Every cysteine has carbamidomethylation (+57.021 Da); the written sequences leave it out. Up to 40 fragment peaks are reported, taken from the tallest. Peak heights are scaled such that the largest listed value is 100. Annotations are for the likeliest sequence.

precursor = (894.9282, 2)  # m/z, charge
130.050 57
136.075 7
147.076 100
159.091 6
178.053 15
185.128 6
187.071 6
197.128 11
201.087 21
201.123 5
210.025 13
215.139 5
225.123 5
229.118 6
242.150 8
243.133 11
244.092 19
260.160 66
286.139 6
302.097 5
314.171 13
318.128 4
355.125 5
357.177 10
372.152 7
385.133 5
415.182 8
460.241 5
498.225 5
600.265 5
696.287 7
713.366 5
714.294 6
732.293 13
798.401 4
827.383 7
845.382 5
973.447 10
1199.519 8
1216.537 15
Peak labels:
- 147.076: y(1)
- 260.160: y(2)
- 460.241: y(4)
- 229.118: b(2)
- 286.139: b(3)
- 415.182: b(4)
- 845.382: b(8)
- 973.447: b(9)
- 1216.537: b(11)
- 130.050: y(1)-NH3
- 242.150: y(2)-H2O
- 243.133: y(2)-NH3
- 798.401: y(7)-H2O
- 714.294: b(7)-H2O
- 827.383: b(8)-H2O
- 201.123: a(2)
- 185.128: IA internal
- 187.071: GE internal
- 201.087: AE internal
- 244.092: QD internal
- 302.097: DGE internal
- 314.171: IAE internal
- 318.128: TTD internal
- 357.177: DLQ internal
- 372.152: QDQ internal
Candidates:
#1 LDGETTDLQDQIAELQ 99%
Molecular formula: C74H121N19O32; Theoretical neutral mass: 1787.8425 Da; Precursor error: -0.4 ppm; Intensity explained: 78%; Bonds covered: 9 of 15; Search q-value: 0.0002; Protein: Myosin-10 (Myh10, Q61879); Protein positions: 1060-1075; Neutral mass: 1787.842 Da; Cleavage: one end was not made by the enzyme

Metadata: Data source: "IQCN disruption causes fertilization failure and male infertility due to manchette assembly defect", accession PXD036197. Taxon: Mus musculus. Conditions of this sample: strain: C57BL/6J; material: testis; time: 8 weeks of age; extract: calmodulin immunoprecipitation eluate. Digest: trypsin. Acquired on Q Exactive HF. The peak lists were processed by MaxQuant, which moves fragments of known charge to their 1+ m/z.